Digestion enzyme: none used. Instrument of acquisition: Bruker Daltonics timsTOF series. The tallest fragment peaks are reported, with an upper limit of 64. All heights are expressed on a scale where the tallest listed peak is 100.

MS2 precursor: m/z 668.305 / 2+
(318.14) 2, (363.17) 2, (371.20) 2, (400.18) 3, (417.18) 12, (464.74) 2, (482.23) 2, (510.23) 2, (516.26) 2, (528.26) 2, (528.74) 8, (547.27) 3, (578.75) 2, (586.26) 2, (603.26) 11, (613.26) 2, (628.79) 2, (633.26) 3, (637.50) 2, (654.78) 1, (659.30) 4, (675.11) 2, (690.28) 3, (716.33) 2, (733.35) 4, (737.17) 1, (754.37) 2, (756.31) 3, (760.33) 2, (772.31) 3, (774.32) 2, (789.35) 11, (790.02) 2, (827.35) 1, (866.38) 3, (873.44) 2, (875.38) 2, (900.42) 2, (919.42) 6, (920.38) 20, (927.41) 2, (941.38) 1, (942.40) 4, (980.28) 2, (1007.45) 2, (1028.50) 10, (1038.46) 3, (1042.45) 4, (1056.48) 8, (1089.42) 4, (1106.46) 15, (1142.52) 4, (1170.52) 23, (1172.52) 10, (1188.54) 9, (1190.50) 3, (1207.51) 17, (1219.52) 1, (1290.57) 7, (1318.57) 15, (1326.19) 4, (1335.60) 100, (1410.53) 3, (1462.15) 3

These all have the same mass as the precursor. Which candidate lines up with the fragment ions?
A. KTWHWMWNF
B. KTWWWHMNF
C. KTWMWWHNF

Answer C: KTWMWWHNF.

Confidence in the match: 0.99
Labelled peaks:
m/z 603.26: y(4)
m/z 789.35: y(5)
m/z 920.38: y(6)
m/z 1106.46: y(7)
m/z 1207.51: y(8)
m/z 547.27: b(4)
m/z 733.35: b(5)
m/z 919.42: b(6)
m/z 1056.48: b(7)
m/z 528.74: b(7)++
m/z 1170.52: b(8)
m/z 772.31: y(5)-NH3
m/z 1089.42: y(7)-NH3
m/z 1190.50: y(8)-NH3
m/z 716.33: b(5)-NH3
m/z 1038.46: b(7)-H2O
m/z 1142.52: a(8)
m/z 659.30: prec-H2O++
m/z 1335.60: prec
m/z 690.28: internal WMWW